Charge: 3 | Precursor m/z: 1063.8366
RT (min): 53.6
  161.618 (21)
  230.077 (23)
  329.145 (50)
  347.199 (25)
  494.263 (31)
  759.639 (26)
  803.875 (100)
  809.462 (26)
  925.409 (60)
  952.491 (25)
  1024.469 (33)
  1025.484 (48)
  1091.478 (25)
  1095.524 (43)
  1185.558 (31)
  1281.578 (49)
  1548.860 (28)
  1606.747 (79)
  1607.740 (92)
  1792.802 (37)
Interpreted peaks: y3 +EAK 347.20, y4 +F 494.26, y8 925.41, y9 +V 1024.47, y10 +A 1095.52, y12 +DA 1281.58, y15 +PEV 1606.75, y15++ 803.88, y17 +GE 1792.80, b2 +ND 230.08, b3 +V 329.15, b11 1185.56, y15 13C 1607.74
Call: NDVPLSDMIAELVGEPEVDAAVDC[+57.0215]VGFEAK
Confidence: 0.90
Also possible: -
Bond coverage: 11 of 29
Source protein: Glutathione-independent formaldehyde dehydrogenase (fdhA, A0A0D8FW21)
Location: 248-277
Protein's organism: Ferrimicrobium acidiphilum
Order not shown by the fragments: N1-D2, P4-E11, L12-V13, G14-E15, P16-V18, D19-A20, D23-G26, E28-K30

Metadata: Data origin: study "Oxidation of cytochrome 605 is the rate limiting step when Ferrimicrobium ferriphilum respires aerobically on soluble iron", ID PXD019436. The sample was taken from Ferrimicrobium acidiphilum DSM 19497. Experimental condition: strain: DSM 19497; material: cells. The protein sample was treated with trypsin for digestion. These are HCD spectra acquired on Orbitrap Fusion.